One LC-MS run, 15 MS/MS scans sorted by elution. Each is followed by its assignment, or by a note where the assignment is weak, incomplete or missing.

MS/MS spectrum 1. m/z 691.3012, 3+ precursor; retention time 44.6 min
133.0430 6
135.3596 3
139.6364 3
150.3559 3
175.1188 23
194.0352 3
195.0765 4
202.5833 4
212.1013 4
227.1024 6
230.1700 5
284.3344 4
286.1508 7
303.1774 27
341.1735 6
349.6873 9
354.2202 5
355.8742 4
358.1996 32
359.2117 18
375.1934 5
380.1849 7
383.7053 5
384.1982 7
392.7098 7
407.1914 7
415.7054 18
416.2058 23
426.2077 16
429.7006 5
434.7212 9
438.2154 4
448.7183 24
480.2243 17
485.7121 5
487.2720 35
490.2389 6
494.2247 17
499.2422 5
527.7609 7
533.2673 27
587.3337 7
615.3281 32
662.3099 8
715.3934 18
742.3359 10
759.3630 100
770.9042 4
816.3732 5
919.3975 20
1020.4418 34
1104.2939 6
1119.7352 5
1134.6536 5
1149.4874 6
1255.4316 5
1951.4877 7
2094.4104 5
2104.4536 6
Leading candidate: [TMT6plex]-EQQM[Oxidation]C[Carbamidomethyl]ETC[Carbamidomethyl]PETEQR as its M+1 isotope - 90%
Explained peaks: 133.0430 Imm-C(cam), 175.1188 y1, 227.1024 PE internal, 230.1700 cleaved tag, 286.1508 y2-17, 303.1774 y2, 359.2117 b1, 380.1849 y6(2+), 487.2720 b2, 533.2673 y4, 587.3337 a3, 615.3281 b3, 662.3099 y5, 742.3359 y6-17, 759.3630 y6, 919.3975 y7, 1020.4418 y8, 1149.4874 y9

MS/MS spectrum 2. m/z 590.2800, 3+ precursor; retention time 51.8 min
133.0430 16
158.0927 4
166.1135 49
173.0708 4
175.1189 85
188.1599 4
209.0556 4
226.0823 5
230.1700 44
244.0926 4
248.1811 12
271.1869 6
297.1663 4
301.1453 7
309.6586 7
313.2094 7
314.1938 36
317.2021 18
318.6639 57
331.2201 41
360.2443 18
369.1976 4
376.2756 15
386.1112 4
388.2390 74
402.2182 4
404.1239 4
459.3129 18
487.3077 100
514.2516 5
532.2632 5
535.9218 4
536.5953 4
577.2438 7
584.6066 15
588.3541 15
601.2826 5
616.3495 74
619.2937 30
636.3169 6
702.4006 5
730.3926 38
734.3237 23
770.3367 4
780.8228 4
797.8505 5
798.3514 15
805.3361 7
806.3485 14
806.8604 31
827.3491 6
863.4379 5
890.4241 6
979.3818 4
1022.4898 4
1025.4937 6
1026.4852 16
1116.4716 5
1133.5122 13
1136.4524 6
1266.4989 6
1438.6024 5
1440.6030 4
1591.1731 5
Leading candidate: [TMT6plex]-SAVENC[Carbamidomethyl]QDSW[Dioxidation]RR - 90%
Explained peaks: 133.0430 Imm-C(cam), 158.0927 y1-17, 166.1135 y2(2+), 175.1189 y1, 226.0823 EN-18 internal, 230.1700 cleaved tag, 244.0926 EN internal, 309.6586 y4-18(2+), 313.2094 y2-18, 314.1938 y2-17, 317.2021 b1, 318.6639 y4(2+), 331.2201 y2, 360.2443 a2, 386.1112 ENC[Carbamidomethyl]-18 internal, 388.2390 b2, 404.1239 ENC[Carbamidomethyl] internal, 459.3129 a3, 487.3077 b3, 532.2632 y3-17, 577.2438 y8(2+), 584.6066 p-17(3+), 588.3541 a4, 616.3495 b4, 619.2937 y4-17, 636.3169 y4, 702.4006 a5, 730.3926 b5, 734.3237 y5-17, 890.4241 b6, 1116.4716 b8-17, 1133.5122 b8, 1136.4524 y8-17, 1438.6024 b10

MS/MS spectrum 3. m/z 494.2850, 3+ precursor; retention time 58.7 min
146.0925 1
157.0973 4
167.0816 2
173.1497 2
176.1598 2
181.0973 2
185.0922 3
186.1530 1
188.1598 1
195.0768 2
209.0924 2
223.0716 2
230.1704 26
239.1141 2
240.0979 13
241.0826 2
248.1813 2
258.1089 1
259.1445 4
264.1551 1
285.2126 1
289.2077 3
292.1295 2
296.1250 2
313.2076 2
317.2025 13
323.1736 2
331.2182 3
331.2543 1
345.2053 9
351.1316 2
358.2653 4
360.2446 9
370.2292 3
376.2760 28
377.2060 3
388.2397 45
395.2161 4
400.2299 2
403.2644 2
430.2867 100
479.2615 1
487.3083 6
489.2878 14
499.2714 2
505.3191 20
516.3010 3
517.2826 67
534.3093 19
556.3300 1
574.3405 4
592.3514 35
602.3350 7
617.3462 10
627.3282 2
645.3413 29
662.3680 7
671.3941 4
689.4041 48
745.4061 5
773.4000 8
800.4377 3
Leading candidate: [TMT6plex]-TVGM[Oxidation]ANREK[TMT6plex] as its M+1 isotope - 98%
Explained peaks: 230.1704 cleaved tag, 331.2182 b1, 358.2653 y1-18, 376.2760 y1, 388.2397 y4(2+), 430.2867 b2, 479.2615 b7-18(2+), 487.3083 b3, 505.3191 y2

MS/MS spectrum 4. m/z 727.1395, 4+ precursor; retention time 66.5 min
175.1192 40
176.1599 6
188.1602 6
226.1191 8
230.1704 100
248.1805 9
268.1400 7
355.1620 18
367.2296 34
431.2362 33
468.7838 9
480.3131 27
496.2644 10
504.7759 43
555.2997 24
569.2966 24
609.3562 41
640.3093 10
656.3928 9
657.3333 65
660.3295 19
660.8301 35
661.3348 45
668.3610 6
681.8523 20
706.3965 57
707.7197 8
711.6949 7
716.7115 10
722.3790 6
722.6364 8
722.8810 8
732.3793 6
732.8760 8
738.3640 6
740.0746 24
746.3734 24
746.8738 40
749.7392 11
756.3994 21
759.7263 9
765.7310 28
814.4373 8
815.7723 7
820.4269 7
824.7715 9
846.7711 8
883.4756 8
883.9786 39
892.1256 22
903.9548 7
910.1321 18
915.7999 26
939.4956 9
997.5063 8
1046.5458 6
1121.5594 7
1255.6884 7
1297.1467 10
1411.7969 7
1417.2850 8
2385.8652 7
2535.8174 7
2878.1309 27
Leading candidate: [TMT6plex]-HLEQRDEPQEPSNK[TMT6plex]VPEQQR as its M+3 isotope - 99%
Explained peaks: 175.1192 y1, 226.1191 PQ internal, 230.1704 cleaved tag, 355.1620 EPQ internal, 367.2296 b1, 431.2362 y3, 480.3131 b2, 496.2644 b6-17(2+), 504.7759 b6(2+), 569.2966 b7(2+), 609.3562 b3, 640.3093 y5-17, 656.3928 PSNK[TMT6plex] internal, 657.3333 y5, 681.8523 b9(2+), 706.3965 y10(2+), 746.3734 b10(2+), 746.8738 b10(2+) M+1, 756.3994 y6, 824.7715 b17(3+), 883.4756 y13(2+), 883.9786 y13(2+) M+1, 910.1321 b19(3+), 1411.7969 y10

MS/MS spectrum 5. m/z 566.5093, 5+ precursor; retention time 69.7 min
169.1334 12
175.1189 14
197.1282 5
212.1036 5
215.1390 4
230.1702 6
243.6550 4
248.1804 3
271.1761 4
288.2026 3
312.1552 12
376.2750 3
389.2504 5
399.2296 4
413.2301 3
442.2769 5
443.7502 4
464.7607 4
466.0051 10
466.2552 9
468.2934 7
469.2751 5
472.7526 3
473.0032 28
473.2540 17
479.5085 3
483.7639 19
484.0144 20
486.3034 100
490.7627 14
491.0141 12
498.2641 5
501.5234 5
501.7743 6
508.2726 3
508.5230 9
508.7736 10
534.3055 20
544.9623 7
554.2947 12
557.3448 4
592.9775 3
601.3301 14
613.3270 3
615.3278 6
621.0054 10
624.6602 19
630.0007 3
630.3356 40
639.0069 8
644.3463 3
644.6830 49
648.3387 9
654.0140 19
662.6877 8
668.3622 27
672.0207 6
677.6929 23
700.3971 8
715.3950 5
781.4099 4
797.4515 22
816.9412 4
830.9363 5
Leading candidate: [TMT6plex]-AREEGRAPEQRPAPNAAPVDPTLR as its M+1 isotope - 98%
Explained peaks: 169.1334 PV-28 internal, 175.1189 y1, 197.1282 PV internal, 212.1036 PN internal, 215.1390 TL internal, 230.1702 cleaved tag, 243.6550 y4(2+), 271.1761 y2-17, 288.2026 y2, 312.1552 PVD internal, 389.2504 y3, 399.2296 y7(2+), 464.7607 b6(2+), 468.2934 y4-18, 469.2751 y4-17, 486.3034 y4, 601.3301 y5, 613.3270 b9(2+), 630.3356 b15(3+), 654.0140 b16(3+), 677.6929 b17(3+), 700.3971 y6, 715.3950 b4, 781.4099 b20(3+), 797.4515 y7, 830.9363 b13-17(2+)

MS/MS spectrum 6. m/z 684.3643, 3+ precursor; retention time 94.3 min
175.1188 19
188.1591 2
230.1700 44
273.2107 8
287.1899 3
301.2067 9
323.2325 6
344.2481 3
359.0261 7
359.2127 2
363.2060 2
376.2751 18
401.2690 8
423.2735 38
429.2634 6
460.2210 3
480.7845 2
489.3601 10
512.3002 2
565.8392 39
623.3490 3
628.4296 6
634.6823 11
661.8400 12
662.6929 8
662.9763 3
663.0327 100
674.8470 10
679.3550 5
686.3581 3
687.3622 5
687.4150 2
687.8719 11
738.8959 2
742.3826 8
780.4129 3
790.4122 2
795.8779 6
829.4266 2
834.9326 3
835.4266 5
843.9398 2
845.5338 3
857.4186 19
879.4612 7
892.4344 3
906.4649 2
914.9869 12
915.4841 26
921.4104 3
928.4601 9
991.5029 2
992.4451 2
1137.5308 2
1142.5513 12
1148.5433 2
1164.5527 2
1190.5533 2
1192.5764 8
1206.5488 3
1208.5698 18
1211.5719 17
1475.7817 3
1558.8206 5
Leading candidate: [TMT6plex]-AQM[Oxidation]TEDAVDAERLK[TMT6plex] - 99%
Explained peaks: 230.1700 cleaved tag, 273.2107 a1, 301.2067 b1, 323.2325 y3(2+), 376.2751 y1, 401.2690 a2, 423.2735 y5(2+), 429.2634 b2, 480.7845 y6(2+), 489.3601 y2, 512.3002 b3-64, 565.8392 y8(2+), 623.3490 y9(2+), 628.4296 y3-17, 663.0327 p-64(3+), 679.3550 y10-17(2+), 687.8719 y10(2+), 845.5338 y5, 857.4186 b6-64, 921.4104 b6, 992.4451 b7, 1142.5513 b9-64, 1206.5488 b9, 1475.7817 y11, 1558.8206 y12-64

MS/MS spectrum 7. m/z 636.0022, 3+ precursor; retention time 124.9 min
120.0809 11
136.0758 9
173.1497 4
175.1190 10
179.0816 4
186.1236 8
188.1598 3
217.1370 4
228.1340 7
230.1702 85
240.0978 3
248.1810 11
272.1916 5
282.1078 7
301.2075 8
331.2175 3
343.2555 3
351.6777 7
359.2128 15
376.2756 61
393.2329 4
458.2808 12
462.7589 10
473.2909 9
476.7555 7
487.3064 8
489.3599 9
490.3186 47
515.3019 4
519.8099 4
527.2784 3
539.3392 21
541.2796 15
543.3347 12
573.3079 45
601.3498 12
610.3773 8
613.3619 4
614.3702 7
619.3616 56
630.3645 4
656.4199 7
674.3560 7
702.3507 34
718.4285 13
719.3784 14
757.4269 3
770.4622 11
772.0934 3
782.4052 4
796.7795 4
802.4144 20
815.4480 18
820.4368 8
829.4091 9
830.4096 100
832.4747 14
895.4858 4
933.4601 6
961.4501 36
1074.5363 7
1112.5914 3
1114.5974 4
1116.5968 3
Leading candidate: [TMT6plex]-EVDEQMLNVQ[Deamidated]NK[TMT6plex] - 99%
Explained peaks: 228.1340 LN internal, 230.1702 cleaved tag, 331.2175 a1, 359.2128 b1, 376.2756 y1, 458.2808 b2, 490.3186 y2, 573.3079 b3, 601.3498 y3-18, 619.3616 y3, 674.3560 a4, 702.3507 b4, 718.4285 y4, 802.4144 a5, 815.4480 y5-17, 830.4096 b5, 832.4747 y5, 933.4601 a6, 961.4501 b6, 1074.5363 b7

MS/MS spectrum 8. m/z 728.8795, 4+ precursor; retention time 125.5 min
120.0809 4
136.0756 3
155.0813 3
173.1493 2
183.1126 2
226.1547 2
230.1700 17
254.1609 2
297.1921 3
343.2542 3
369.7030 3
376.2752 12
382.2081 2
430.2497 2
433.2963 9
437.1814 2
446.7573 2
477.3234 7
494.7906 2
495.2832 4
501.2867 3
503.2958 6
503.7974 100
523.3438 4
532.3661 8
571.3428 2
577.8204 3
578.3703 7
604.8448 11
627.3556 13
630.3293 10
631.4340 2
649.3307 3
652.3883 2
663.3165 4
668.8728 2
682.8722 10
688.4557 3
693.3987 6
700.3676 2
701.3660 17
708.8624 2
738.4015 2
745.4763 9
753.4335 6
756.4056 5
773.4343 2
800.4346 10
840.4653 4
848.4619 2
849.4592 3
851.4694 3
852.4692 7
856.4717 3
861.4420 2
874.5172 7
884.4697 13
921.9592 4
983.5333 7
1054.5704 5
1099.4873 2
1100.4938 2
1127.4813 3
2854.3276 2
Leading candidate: [TMT6plex]-IGTD[Dehydrated]GTQVAM[Oxidation]VQFTDDPRTEFK[TMT6plex] - 30% / another sequence or form - 70%
Explained peaks: 120.0809 Imm-F, 230.1700 cleaved tag, 254.1609 PR internal, 343.2542 b1, 376.2752 y1, 446.7573 y5-17(2+), 494.7906 y6-18(2+), 495.2832 y6-17(2+), 503.7974 y6(2+), 523.3438 y2, 652.3883 y3, 738.4015 b6-18, 753.4335 y4, 756.4056 b6, 856.4717 a7, 884.4697 b7, 983.5333 b8, 1054.5704 b9

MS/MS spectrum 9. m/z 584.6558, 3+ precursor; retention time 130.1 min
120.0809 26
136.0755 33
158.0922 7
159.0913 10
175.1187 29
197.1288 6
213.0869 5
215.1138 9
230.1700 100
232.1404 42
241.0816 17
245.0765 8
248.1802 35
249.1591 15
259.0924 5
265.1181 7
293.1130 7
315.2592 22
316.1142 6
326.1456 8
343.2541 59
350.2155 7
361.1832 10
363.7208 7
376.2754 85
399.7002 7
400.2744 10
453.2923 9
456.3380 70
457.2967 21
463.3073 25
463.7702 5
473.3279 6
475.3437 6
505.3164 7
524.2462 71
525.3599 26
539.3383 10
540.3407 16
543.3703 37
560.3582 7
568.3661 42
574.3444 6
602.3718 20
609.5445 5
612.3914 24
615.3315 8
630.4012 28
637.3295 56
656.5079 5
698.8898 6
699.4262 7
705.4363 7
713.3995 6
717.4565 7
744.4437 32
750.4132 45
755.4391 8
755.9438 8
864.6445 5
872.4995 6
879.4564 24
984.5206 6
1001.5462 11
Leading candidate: [TMT6plex]-IISSNQELIYEGR as its M+1 isotope - 99%
Explained peaks: 136.0755 Imm-Y, 158.0922 y1-17, 175.1187 y1, 215.1138 y2-17, 230.1700 cleaved tag, 232.1404 y2, 265.1181 YE-28 internal, 293.1130 YE internal, 315.2592 a1, 343.2541 b1, 361.1832 y3, 456.3380 b2, 524.2462 y4, 525.3599 b3-18, 543.3703 b3, 612.3914 b4-18, 630.4012 b4, 637.3295 y5, 744.4437 b5, 750.4132 y6, 872.4995 b6, 879.4564 y7, 984.5206 b7-17, 1001.5462 b7

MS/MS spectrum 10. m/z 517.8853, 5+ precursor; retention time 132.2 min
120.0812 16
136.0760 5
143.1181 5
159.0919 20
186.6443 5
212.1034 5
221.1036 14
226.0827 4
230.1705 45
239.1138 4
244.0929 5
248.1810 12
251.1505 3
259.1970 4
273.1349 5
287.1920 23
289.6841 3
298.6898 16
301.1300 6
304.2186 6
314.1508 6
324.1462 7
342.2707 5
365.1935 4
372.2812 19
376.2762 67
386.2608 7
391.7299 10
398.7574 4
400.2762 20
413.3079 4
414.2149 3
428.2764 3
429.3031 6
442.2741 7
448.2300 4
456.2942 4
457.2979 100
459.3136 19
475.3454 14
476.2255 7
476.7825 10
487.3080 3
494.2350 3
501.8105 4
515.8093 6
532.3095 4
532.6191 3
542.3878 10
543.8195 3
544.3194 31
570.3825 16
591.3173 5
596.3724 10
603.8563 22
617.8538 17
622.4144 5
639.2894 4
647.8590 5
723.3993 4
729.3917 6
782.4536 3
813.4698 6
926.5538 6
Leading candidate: [TMT6plex]-GIGIENIHYLNDGLWHM[Oxidation]K[TMT6plex] as its M+1 isotope - 50% / another sequence or form - 50%
Explained peaks: 136.0760 Imm-Y, 159.0919 Imm-W, 226.0827 EN-18 internal, 230.1705 cleaved tag, 244.0929 EN internal, 251.1505 IH internal, 259.1970 a1, 273.1349 HY-28 internal, 287.1920 b1, 301.1300 HY internal, 324.1462 WH internal, 365.1935 NIH internal, 372.2812 a2, 376.2762 y1, 400.2762 b2, 414.2149 IHY internal, 429.3031 a3, 457.2979 b3, 459.3136 y2-64, 494.2350 ENIH internal, 532.3095 b8(2+), 542.3878 a4, 570.3825 b4, 596.3724 y3-64, 782.4536 y4-64, 813.4698 b6, 926.5538 b7

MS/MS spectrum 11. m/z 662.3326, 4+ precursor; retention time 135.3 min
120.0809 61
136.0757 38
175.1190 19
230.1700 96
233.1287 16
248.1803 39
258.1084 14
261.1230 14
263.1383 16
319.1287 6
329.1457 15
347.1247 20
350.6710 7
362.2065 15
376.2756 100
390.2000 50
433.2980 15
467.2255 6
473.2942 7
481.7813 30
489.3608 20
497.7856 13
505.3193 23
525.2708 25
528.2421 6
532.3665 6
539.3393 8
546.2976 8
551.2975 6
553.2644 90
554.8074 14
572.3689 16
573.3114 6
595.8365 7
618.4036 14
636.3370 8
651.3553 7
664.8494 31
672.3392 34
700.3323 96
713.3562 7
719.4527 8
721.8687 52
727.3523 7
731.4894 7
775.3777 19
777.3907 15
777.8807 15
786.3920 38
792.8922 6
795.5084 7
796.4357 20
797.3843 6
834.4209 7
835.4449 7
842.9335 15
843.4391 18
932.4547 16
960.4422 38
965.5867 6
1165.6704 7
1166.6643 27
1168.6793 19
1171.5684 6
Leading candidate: [TMT6plex]-C[Carbamidomethyl]YFPYLENGYNQNYGRK[TMT6plex] as its M+2 isotope - 99%
Explained peaks: 120.0809 Imm-F, 136.0757 Imm-Y, 230.1700 cleaved tag, 233.1287 PY-28 internal, 261.1230 PY internal, 362.2065 a1, 376.2756 y1, 390.2000 b1, 497.7856 y6(2+), 525.2708 a2, 546.2976 y7-17(2+), 553.2644 b2, 554.8074 y7(2+), 572.3689 y3-17, 636.3370 y8(2+), 664.8494 y9(2+), 672.3392 a3, 700.3323 b3, 713.3562 y10-17(2+), 721.8687 y10(2+), 777.3907 y11-18(2+), 777.8807 y11-17(2+), 786.3920 y11(2+), 797.3843 b4, 834.4209 y12-17(2+), 842.9335 y12(2+), 843.4391 y12(2+) M+1, 932.4547 a5, 960.4422 b5

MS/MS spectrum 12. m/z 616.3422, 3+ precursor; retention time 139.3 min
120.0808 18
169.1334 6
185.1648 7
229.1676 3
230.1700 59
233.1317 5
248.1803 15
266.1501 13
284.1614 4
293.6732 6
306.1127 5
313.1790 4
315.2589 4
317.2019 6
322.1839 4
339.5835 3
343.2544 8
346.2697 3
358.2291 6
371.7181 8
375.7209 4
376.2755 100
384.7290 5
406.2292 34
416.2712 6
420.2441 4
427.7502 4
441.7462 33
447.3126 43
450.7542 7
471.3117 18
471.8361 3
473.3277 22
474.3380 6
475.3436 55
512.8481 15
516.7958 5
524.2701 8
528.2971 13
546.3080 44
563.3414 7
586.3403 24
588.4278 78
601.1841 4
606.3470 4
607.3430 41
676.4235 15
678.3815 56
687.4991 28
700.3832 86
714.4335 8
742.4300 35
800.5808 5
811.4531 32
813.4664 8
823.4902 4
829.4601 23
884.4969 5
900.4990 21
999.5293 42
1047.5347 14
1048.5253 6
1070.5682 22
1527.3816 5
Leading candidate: [TMT6plex]-LQDNIADAVAC[Carbamidomethyl]AK[TMT6plex] - 99%
Explained peaks: 230.1700 cleaved tag, 315.2589 a1, 343.2544 b1, 376.2755 y1, 447.3126 y2, 471.3117 b2, 586.3403 b3, 607.3430 y3, 678.3815 y4, 700.3832 b4, 813.4664 b5, 884.4969 b6, 999.5293 b7, 1070.5682 b8

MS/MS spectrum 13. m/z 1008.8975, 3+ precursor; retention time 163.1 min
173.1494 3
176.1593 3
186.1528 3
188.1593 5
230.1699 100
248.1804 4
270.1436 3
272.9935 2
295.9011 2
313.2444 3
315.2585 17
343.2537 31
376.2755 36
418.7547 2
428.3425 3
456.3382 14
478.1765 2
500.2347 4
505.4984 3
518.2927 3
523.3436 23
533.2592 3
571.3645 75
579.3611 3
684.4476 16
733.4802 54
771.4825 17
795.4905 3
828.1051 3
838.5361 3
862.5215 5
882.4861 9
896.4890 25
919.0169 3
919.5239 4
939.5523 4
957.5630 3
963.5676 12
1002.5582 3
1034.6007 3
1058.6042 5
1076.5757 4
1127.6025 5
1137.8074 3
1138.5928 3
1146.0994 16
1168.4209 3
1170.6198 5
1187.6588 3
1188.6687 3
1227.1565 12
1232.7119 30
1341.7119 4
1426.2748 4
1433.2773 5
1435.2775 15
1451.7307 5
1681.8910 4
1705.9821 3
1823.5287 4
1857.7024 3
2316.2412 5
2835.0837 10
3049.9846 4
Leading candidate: [TMT6plex]-LLDLSWTESC[Carbamidomethyl]K[TMT6plex]PTATEPLFK[TMT6plex] as its M+1 isotope - 99%
Explained peaks: 230.1699 cleaved tag, 270.1436 PTA internal, 315.2585 a1, 343.2537 b1, 376.2755 y1, 428.3425 a2, 456.3382 b2, 500.2347 PTATE internal, 518.2927 C[Carbamidomethyl]K[TMT6plex] internal, 523.3436 y2, 571.3645 b3, 684.4476 b4, 733.4802 y4, 771.4825 b5, 795.4905 y10(2+), 862.5215 y5, 896.4890 b11(2+), 919.0169 y12(2+), 919.5239 y12(2+) M+1, 939.5523 b6-18, 957.5630 b6, 963.5676 y6, 1002.5582 p-18(3+), 1034.6007 y7, 1058.6042 b7, 1146.0994 b16(2+), 1170.6198 y16(2+), 1187.6588 b8, 1188.6687 b8 M+1, 1227.1565 y17(2+), 1232.7119 y9

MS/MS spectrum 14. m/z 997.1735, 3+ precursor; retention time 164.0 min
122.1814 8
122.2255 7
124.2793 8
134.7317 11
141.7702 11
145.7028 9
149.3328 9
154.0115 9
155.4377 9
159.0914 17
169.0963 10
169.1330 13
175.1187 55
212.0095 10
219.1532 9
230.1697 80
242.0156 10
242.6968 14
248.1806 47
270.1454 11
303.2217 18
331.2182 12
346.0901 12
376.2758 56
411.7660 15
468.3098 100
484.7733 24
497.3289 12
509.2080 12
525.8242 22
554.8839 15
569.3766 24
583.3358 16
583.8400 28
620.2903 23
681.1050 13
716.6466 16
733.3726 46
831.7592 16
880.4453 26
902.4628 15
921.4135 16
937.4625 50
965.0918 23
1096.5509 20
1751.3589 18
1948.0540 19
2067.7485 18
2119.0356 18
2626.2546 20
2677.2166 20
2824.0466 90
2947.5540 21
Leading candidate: [TMT6plex]-TC[Carbamidomethyl]EIFGWC[Carbamidomethyl]PVEVDDDIPRPALLR as its M+2 isotope - 99%
Explained peaks: 159.0914 Imm-W, 175.1187 y1, 230.1697 cleaved tag, 303.2217 a1, 331.2182 b1, 346.0901 DDD internal, 411.7660 y7(2+), 468.3098 y8(2+), 525.8242 y9(2+), 569.3766 y5, 583.3358 y10(2+), 583.8400 y10(2+) M+1, 620.2903 b3, 733.3726 b4, 880.4453 b5, 937.4625 b6

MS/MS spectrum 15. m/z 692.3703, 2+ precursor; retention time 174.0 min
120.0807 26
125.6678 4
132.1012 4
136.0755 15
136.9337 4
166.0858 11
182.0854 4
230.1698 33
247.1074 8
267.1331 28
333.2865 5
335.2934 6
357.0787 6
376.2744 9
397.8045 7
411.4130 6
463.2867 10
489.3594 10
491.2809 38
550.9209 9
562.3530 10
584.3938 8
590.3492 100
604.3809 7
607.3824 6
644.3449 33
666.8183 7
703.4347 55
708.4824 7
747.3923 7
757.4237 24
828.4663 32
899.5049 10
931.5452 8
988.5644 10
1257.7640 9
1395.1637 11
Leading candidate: [TMT6plex]-GGFVLLDGETF - 99%
Explained peaks: 120.0807 Imm-F, 166.0858 y1, 230.1698 cleaved tag, 267.1331 y2, 463.2867 a3, 491.2809 b3, 562.3530 a4, 590.3492 b4, 703.4347 b5, 931.5452 b7, 988.5644 b8

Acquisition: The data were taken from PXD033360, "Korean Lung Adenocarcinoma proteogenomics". The sample derives from Homo sapiens. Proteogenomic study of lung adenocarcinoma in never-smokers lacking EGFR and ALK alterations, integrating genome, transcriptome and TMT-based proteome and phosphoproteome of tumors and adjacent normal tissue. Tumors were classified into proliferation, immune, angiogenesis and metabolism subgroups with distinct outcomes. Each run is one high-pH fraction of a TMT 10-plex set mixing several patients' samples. Sample conditions: material: lung tissue; clinical group: never-smoker lung adenocarcinoma without EGFR or ALK alteration; extract: tryptic peptides, high-pH reversed-phase fraction, global proteome; fraction: 12. Peptides were produced with trypsin as the protease. Setup: Q Exactive, HCD.